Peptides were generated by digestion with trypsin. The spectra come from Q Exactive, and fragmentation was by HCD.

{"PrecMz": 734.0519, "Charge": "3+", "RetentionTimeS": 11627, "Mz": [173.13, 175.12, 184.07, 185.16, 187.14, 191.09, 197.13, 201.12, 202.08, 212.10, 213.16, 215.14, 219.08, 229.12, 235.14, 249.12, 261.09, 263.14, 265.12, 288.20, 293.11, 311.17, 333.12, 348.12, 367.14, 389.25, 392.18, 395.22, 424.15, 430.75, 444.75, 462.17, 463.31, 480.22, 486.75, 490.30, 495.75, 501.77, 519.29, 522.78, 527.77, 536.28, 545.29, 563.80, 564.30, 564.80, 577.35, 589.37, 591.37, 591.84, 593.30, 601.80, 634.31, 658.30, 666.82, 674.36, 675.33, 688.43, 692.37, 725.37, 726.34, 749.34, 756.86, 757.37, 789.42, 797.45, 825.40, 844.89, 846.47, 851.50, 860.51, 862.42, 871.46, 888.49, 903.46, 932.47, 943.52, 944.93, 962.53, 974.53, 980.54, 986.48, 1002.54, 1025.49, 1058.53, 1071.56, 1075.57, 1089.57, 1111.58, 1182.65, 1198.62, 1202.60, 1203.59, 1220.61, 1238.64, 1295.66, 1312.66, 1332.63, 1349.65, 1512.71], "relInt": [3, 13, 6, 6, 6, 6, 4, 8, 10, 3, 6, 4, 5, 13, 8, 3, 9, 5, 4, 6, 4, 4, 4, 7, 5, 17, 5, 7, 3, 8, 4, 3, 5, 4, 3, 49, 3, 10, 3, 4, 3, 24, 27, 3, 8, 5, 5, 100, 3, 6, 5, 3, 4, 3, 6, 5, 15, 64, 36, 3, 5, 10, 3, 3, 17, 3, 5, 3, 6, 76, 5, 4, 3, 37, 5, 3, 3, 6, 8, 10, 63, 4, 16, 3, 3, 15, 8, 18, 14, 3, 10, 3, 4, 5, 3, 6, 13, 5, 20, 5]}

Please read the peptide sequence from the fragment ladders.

Precursor record: m/z 734.0519 | charge 3+ | neutral mass 2199.134 Da.

y series, C-terminal residue first, counted from water plus a proton (19.018):
y1 175.12: +156.10 = R
y2 288.20: +113.08 = L/I
y3 389.25: +101.05 = T
y4 490.30: +101.05 = T
y5 589.37: +99.07 = V
y6 688.43: +99.06 = V
y7 851.50: +163.07 = Y
y8 980.54: +129.04 = E
y9 1111.58: +131.04 = M
y10 1198.62: +87.04 = S
y11 1312.66: +114.04 = N
Taking the last y ion from MH+ leaves 887.48 = unidentified residues

b series, read from the N-terminus, beginning at a proton (1.007):
b2 213.16: +212.15 = a gap that may be L/I + V (this step gives no order)
b4 463.31: +250.15 = a gap that may be H + L/I (this step gives no order)
b5 577.35: +114.04 = N
b6 692.37: +115.02 = D
b7 789.42: +97.05 = P
b8 888.49: +99.07 = V
b9 1002.54: +114.05 = N
b10 1089.57: +87.03 = S
b11 1220.61: +131.04 = M
b12 1349.65: +129.04 = E
b13 1512.71: +163.06 = Y

That gives [212.15 Da][250.15 Da]NDPVNSMEYVVTTLR; these steps do not settle the rest. Mass does not tell L from I, so L stands for either.

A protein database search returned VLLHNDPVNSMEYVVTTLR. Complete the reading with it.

- VL: calculated 212.152, observed 212.15
- LH: calculated 250.143, observed 250.15
The whole peptide comes to 2199.136 Da, against 2199.134 measured.

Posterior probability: 99%
Peak labels: 175.12 is y(1), 288.20 is y(2), 389.25 is y(3), 490.30 is y(4), 589.37 is y(5), 688.43 is y(6), 851.50 is y(7), 980.54 is y(8), 1111.58 is y(9), 1198.62 is y(10), 1312.66 is y(11), 213.16 is b(2), 463.31 is b(4), 577.35 is b(5), 692.37 is b(6), 789.42 is b(7), 395.22 is b(7)^2, 888.49 is b(8), 444.75 is b(8)^2, 1002.54 is b(9), 501.77 is b(9)^2, 1089.57 is b(10), 545.29 is b(10)^2, 1220.61 is b(11), 1349.65 is b(12), 675.33 is b(12)^2, 1512.71 is b(13), 756.86 is b(13)^2, 962.53 is y(8)-H2O, 674.36 is b(6)-H2O, 871.46 is b(8)-NH3, 1071.56 is b(10)-H2O, 536.28 is b(10)-H2O^2, 1202.60 is b(11)-H2O, 1203.59 is b(11)-NH3, 601.80 is b(11)-H2O^2, 1332.63 is b(12)-NH3, 666.82 is b(12)-NH3^2, 185.16 is a(2), 860.51 is a(8), 974.53 is a(9), 173.13 is internal-VT-CO, 184.07 is internal-NS-H2O, 187.14 is internal-TL-CO, 191.09 is internal-SM-CO, 197.13 is internal-PV, 201.12 is internal-VT, 202.08 is internal-NS, 215.14 is internal-TL, 219.08 is internal-SM, 235.14 is internal-YV-CO, 261.09 is internal-ME, 263.14 is internal-YV, 265.12 is internal-EY-CO, 293.11 is internal-EY, 311.17 is internal-PVN, 333.12 is internal-NSM, 348.12 is internal-SME, 367.14 is internal-HND, 392.18 is internal-EYV, 424.15 is internal-MEY, 462.17 is internal-NSME, 480.22 is internal-LHND, 757.37 is b(13)^2+i